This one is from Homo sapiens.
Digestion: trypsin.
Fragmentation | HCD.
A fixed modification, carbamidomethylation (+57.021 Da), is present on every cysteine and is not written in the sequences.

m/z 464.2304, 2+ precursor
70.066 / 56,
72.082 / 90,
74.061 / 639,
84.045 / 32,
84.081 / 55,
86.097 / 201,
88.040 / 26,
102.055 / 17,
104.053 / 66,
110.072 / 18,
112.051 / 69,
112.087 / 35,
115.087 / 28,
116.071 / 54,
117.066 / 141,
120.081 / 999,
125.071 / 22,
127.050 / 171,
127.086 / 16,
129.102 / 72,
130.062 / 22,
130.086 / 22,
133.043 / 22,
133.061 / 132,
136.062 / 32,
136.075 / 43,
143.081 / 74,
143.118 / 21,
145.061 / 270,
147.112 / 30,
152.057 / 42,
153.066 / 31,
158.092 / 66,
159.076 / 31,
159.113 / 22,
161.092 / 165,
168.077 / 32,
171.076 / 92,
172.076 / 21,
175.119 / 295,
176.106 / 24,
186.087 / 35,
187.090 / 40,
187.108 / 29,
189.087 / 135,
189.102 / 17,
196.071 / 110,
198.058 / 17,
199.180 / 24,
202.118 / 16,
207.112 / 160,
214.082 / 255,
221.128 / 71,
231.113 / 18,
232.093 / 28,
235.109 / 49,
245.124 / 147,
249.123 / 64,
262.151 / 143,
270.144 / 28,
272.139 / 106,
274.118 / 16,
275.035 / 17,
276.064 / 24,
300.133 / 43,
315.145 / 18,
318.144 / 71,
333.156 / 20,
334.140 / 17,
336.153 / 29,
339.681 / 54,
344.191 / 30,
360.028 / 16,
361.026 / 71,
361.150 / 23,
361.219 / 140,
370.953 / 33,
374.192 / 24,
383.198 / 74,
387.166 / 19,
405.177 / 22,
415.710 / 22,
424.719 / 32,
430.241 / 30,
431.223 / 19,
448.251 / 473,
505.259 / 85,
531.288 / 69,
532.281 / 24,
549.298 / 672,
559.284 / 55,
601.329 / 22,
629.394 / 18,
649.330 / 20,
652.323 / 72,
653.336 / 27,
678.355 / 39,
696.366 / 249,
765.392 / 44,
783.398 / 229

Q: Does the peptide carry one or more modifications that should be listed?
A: Yes. The peptide carries the following: carbamylation on the N-terminus.

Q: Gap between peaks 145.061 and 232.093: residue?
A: Difference 87.032, in line with serine (S) (residue mass 87.032).

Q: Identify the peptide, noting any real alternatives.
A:
* (+43.01)-TSFTSVSR - 99%

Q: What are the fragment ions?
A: 120.081 (immonium F), 549.298 (y5), 74.061 (immonium T), 448.251 (y4), 175.119 (y1), 145.061 (b1), 214.082 (b2-H2O), 696.366 (y6), 783.398 (y7), 161.092 (TS-CO internal), 207.112 (SF-CO internal), 245.124 (y2-NH3), 262.151 (y2), 117.066 (a1), 361.219 (y3), 189.087 (TS internal), 171.076 (TS-H2O internal), 72.082 (immonium V), 383.198 (y7-H2O^2+), 318.144 (SFT-H2O internal), 221.128 (FT-CO internal), 531.288 (y5-H2O), 158.092 (y1-NH3), 249.123 (FT internal), 339.681 (y6-H2O^2+), 235.109 (SF internal), 765.392 (y7-H2O), 678.355 (y6-H2O), 112.087 (immonium R-NH3), 430.241 (y4-H2O), 344.191 (y3-NH3), 187.108 (SV internal), 336.153 (SFT internal), 232.093 (b2), 361.150 (b3-H2O), 159.113 (SV-CO internal), 431.223 (y4-NH3), 231.113 (FT-H2O internal)